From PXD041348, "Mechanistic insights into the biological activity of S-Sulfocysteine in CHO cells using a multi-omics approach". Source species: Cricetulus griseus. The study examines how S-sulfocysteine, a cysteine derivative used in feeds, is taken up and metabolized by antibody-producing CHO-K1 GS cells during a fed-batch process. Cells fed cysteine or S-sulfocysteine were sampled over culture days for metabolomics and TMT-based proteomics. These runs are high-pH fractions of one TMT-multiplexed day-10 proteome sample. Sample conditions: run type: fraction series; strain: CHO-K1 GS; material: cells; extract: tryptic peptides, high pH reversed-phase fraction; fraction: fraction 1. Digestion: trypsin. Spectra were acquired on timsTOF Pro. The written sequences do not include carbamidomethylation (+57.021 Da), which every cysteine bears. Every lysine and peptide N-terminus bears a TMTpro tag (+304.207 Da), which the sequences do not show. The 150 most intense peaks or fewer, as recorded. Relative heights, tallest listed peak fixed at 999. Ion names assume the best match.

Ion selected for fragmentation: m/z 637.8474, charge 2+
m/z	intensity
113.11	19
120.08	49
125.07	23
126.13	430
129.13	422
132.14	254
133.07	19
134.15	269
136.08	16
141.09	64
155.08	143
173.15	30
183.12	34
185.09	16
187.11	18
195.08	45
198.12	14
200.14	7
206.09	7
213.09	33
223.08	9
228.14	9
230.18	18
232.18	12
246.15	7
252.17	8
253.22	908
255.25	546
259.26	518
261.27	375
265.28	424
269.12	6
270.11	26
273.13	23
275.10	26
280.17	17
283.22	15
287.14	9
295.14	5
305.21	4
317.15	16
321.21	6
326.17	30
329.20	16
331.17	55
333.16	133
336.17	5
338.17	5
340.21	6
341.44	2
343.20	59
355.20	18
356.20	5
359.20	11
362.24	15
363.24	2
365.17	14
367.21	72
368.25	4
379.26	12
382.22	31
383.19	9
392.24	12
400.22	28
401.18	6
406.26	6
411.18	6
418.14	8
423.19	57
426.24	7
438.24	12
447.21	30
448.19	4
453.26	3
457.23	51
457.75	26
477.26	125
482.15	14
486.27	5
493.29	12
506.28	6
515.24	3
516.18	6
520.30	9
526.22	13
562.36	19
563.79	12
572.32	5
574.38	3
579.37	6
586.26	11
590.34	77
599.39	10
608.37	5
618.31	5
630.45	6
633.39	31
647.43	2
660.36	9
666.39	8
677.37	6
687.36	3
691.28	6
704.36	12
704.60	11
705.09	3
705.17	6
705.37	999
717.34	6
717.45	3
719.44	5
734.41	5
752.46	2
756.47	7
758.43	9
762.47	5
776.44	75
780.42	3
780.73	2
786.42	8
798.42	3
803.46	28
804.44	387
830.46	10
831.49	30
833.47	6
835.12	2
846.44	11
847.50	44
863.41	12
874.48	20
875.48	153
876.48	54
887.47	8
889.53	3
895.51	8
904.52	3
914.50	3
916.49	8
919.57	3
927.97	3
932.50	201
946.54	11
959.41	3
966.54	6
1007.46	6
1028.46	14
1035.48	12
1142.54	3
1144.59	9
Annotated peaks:
ion	m/z
reporter	126.13
reporter	129.13
reporter	132.14
reporter	134.15
y(2)-H2O+	228.14
y(2)+	246.15
y(3)-NH3+	326.17
y(3)+	343.20
b(1)+	362.24
b(1)+ isotope	363.24
y(4)-NH3+	383.19
y(4)+	400.22
b(2)+	477.26
a(3)+	562.36
b(3)+	590.34
a(4)+	677.37
b(4)-H2O+	687.36
b(4)+	705.37
a(5)+	776.44
y(8)-H2O+	780.42
b(5)-H2O+	786.42
y(8)+	798.42
b(5)+	804.44
b(6)+	875.48
b(6)+ isotope	876.48
b(7)-H2O+	914.50
b(7)+	932.50
Call: GDLDVAGPNL (prob. 0.99)
Modified residues: only the fixed ones; Calculated monoisotopic mass: 1273.6839 Da; Precursor mass error: -2.8 ppm; Share of listed intensity explained: 44%; Backbone bonds with an ion: 8 of 9; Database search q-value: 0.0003; Observed mass: 1273.680 Da; Residues the ladder does not order: N9-L10